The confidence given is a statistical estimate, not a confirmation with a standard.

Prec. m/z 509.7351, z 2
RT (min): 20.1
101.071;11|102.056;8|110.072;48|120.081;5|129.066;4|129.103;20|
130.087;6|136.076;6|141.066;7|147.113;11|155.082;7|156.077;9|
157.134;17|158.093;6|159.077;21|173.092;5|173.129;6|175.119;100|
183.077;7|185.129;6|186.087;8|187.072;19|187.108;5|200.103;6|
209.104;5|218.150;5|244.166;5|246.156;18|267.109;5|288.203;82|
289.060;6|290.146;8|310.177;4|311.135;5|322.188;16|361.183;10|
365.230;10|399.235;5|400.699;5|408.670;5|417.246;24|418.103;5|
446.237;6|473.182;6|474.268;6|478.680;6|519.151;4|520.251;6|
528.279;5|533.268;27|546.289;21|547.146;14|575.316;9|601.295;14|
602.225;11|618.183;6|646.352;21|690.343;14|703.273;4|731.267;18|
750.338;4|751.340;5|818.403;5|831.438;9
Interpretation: LAHC[+47.9847]EELR 0.90
Modified residues: trioxidation on C4
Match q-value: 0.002
Protein match: Eukaryotic translation initiation factor 5B (Eif5b, Q05D44)
Order not shown by the fragments: L1-A2
Interpreted peaks: 102.06 is Imm-E; 110.07 is Imm-H; 157.13 is a2; 158.09 is y1-NH3; 175.12 is y1; 185.13 is b2; 209.10 is int(AH); 288.20 is y2; 289.06 is int(HC[+47.9847]); 322.19 is b3; 399.24 is y3-H2O; 408.67 is y6-H2O 2+; 417.25 is y3; 418.10 is int(HC[+47.9847]E); 473.18 is b4; 528.28 is y4-H2O; 546.29 is y4; 547.15 is int(HC[+47.9847]EE); 602.23 is b5; 703.27 is a6; 731.27 is b6

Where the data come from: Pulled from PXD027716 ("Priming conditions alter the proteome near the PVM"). Material from Mus musculus was analysed. The sample: strain: T. gondii ME49 expressing GFP and luciferase; material: bone marrow-derived dendritic cells; treatment: Toxoplasma gondii infection; time: 2 h post-infection. The protease used was trypsin. Instrument: Q Exactive HF, HCD.